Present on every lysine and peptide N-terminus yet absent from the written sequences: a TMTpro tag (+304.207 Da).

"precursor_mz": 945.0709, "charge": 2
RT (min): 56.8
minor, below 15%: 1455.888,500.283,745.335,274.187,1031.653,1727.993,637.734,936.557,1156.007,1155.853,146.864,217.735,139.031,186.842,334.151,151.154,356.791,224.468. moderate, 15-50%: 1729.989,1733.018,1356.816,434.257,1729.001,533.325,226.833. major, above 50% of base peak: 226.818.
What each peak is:
274.19 y2
500.28 y4
1031.65 y6
1356.82 y9
1455.89 y10
434.26 b1
533.33 b2
936.56 precursor-NH3(2+)
Putative peptide: EVPVEVKPEVR (very strong)
Mods: only the fixed ones
Theoretical neutral mass: 1888.1279 Da
Mass error: -0.3 ppm
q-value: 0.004
Measured neutral mass: 1888.127 Da

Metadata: Digestion: trypsin. MS instrument: Orbitrap Fusion Lumos.